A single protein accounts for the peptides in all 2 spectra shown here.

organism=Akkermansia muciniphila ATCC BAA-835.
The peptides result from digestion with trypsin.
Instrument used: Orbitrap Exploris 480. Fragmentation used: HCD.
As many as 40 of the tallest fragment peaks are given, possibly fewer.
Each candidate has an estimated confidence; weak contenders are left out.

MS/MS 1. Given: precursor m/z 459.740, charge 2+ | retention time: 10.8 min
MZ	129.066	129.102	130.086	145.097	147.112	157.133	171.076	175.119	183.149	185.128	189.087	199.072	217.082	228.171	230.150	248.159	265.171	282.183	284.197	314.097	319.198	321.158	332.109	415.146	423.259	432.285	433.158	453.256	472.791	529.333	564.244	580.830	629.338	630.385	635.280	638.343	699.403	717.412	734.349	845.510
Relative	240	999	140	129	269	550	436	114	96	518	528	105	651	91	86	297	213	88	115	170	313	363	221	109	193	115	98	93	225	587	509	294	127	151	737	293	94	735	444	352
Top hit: ALVAGADC[+71.0371]K
Posterior probability: 0.90
Labelled peaks: y1-H2O at 129.10, y6 at 635.28, a2 at 157.13, b2 at 185.13, y5 at 564.24, y7 at 734.35, y2 at 321.16, y1 at 147.11, y1-NH3 at 130.09, b3 at 284.20

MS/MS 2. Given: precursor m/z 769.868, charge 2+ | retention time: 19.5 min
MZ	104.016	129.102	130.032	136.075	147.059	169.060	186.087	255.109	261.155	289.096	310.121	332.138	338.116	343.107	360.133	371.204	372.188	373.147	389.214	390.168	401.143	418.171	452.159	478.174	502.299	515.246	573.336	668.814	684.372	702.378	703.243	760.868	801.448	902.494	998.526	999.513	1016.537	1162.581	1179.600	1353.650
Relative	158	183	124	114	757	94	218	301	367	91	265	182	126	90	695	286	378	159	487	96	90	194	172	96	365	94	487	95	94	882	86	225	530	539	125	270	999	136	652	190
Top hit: ANC[+71.0371]YNTVEAIQNK
Posterior probability: 0.90
Labelled peaks: y9 at 1016.54, y6 at 702.38, b3 at 360.13, y10 at 1179.60, y8 at 902.49, y7 at 801.45, y3 at 389.21, y5 at 573.34, y3-NH3 at 372.19, y2 at 261.16, y4 at 502.30, y3-H2O at 371.20, y9-NH3 at 999.51, int(C[+71.0371]Y-CO) at 310.12, precursor-H2O^2+ at 760.87, b2 at 186.09, y11 at 1353.65, y1-H2O at 129.10, a3 at 332.14, int(NC[+71.0371]Y) at 452.16, y10-NH3 at 1162.58, int(C[+71.0371]Y) at 338.12, y9-H2O at 998.53, Imm-Y at 136.08, y11-NH3^2+ at 668.81, b2-NH3 at 169.06, y6-H2O at 684.37, int(NC[+71.0371]) at 289.10, b3-NH3 at 343.11

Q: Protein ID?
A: Methylmalonyl-CoA mutase (Amuc_1984, B2UNS9).

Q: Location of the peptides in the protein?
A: ALVAGADCK (514-522), ANCYNTVEAIQNK (669-681).

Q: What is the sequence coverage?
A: Coverage: 22 of 684 residues, 3%.